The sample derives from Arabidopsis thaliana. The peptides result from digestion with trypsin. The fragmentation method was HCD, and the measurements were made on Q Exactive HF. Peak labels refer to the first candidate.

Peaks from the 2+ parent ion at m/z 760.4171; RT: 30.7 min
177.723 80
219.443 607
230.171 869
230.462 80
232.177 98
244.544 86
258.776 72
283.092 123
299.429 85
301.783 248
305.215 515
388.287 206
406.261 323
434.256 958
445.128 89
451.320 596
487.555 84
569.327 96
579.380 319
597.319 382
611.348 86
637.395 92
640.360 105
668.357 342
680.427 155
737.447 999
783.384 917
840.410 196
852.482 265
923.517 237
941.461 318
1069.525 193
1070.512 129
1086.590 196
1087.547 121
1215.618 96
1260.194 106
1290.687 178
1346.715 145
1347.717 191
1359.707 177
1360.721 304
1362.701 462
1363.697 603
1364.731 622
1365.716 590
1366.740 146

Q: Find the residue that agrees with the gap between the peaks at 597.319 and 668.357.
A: The gap is 71.038, which matches alanine (A), residue mass 71.037.

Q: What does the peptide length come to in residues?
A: 8 residues in total.

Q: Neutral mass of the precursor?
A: That works out to 1518.820 Da: (m/z − 1.00728) × 2.

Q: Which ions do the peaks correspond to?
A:
451.320  y1
579.380  y2
680.427  y3
737.447  y4
852.482  y5
923.517  y6
1086.590  y7
434.256  b1
597.319  b2
668.357  b3
783.384  b4
840.410  b5
941.461  b6
1069.525  b7
406.261  a1
569.327  a2
640.360  a3
305.215  tag ion

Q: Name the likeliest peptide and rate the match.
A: [TMTpro]-EYADGTQK[TMTpro], probability 99%

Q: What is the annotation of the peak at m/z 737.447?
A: The ion y4 gives the peak at m/z 737.447; it corresponds to the last 4 residues (GTQK), charge 1+.

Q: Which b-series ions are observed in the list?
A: b1, b2, b3, b4, b5, b6 and b7.